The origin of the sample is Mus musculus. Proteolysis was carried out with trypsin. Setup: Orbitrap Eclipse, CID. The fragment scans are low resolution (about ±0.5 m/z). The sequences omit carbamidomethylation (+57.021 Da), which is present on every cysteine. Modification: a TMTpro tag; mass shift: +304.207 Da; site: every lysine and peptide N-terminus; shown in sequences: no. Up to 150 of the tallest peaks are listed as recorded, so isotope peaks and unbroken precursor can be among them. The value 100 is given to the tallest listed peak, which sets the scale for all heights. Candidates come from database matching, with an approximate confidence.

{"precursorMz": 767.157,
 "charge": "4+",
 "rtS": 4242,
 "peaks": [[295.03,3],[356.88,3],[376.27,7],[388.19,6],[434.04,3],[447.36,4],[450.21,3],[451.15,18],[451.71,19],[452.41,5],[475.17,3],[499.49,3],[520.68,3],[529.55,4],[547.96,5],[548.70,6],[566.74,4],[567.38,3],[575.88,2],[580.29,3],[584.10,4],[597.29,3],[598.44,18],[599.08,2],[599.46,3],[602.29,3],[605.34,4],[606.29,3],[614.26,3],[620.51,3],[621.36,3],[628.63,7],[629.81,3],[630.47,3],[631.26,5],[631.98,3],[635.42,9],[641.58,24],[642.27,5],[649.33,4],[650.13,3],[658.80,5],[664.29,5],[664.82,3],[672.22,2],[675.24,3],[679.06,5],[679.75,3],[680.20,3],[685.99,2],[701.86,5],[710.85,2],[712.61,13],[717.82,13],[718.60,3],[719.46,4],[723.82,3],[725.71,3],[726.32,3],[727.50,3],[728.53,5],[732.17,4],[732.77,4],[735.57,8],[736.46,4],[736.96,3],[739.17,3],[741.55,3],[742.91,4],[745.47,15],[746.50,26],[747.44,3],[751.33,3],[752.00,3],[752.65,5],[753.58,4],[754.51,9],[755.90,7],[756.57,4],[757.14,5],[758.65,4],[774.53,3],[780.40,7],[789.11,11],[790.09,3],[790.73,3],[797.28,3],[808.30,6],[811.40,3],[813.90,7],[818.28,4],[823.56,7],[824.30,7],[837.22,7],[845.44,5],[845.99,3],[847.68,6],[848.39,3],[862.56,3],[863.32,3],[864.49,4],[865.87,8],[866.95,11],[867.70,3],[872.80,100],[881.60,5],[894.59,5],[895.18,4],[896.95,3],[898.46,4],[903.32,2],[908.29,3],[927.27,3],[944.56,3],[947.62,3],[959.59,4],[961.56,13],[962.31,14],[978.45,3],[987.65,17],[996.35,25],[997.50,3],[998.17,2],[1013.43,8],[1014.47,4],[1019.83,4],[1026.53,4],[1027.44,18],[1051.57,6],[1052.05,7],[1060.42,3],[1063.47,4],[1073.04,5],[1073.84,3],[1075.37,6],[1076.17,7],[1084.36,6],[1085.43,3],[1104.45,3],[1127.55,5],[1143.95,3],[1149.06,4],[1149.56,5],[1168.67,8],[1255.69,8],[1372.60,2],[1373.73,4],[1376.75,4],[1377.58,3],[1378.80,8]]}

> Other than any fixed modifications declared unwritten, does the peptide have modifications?
No, there is none to report.

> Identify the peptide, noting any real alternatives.
1. AATTNPSQGEDLKMDEGNFK - very high

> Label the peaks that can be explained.
| m/z | ion |
|---|---|
| 451.15 | y1+ |
| 598.44 | y2+ |
| 712.61 | y3+ |
| 898.46 | y5+ |
| 789.11 | y8++ |
| 996.35 | y12++ |
| 376.27 | b1+ |
| 447.36 | b2+ |
| 649.33 | b4+ |
| 947.62 | b7+ |
| 1376.75 | b11+ |
| 961.56 | b13++ |
| 1027.44 | b14++ |
| 872.80 | b19+++ |
| 746.50 | b5-NH3+ |
| 1168.67 | b17-H2O++ |
| 745.47 | b12++ or b5-H2O+ |
| 747.44 | b5-NH3+ isotope |
| 1377.58 | b11+ isotope |

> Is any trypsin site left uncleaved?
1 missed, following K13.

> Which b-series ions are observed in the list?
b1, b2, b4, b7, b11, b13, b14 and b19.

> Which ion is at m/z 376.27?
The identity of the m/z 376.27 peak is b1+: the first residue (A), charge 1+.

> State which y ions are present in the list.
y1, y2, y3, y5, y8 and y12.